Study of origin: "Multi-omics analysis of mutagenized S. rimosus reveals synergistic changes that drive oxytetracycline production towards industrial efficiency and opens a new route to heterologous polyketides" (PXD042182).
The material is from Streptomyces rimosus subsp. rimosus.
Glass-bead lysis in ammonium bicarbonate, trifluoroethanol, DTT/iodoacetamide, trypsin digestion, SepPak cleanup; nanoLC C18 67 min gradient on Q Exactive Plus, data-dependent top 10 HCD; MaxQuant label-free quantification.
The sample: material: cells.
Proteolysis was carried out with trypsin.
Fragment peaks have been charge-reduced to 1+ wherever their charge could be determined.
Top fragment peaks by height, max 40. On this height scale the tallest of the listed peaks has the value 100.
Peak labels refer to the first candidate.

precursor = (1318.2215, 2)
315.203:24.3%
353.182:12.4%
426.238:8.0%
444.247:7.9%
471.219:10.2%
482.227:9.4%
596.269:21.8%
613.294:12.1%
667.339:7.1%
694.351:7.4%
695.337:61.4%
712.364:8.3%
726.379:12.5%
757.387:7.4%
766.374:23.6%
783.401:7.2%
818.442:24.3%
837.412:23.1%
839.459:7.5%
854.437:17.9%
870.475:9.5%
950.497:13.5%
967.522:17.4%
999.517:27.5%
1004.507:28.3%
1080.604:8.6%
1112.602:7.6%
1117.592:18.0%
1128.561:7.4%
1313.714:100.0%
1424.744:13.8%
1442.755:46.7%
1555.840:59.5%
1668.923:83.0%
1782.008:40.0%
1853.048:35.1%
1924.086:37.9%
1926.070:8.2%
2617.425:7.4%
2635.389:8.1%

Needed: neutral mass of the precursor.
2634.428 Da, i.e. (m/z − 1.00728) × 2.

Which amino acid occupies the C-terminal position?
K, that is, lysine.

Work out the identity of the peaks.
315.203 y3, 444.247 y4, 818.442 y8, 1004.507 y10, 1117.592 y11, 1313.714 y13, 1442.755 y14, 1555.840 y15, 1668.923 y16, 1782.008 y17, 1853.048 y18, 1924.086 y19, 613.294 b6, 712.364 b7, 783.401 b8, 854.437 b9, 967.522 b10, 1080.604 b11, 426.238 y4-H2O, 1424.744 y14-H2O, 353.182 b4-NH3, 482.227 b5-NH3, 596.269 b6-NH3, 694.351 b7-H2O, 695.337 b7-NH3, 766.374 b8-NH3, 837.412 b9-NH3, 950.497 b10-NH3

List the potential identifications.
QIGAENVAAIIIEPVLGEGGFIEPAK
Conf.: 99%

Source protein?
(S)-3-amino-2-methylpropionate transaminase (gabT, A0ABY3YZA6), residues 220 to 245.

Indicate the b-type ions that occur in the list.
b6, b7, b8, b9, b10 and b11.

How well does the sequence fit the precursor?
The calculated value is m/z 1318.2207, and the resulting error is +0.6 ppm.

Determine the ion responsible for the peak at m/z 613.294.
The signal at m/z 613.294 corresponds to b6, namely the first 6 residues (QIGAEN), charge 1+.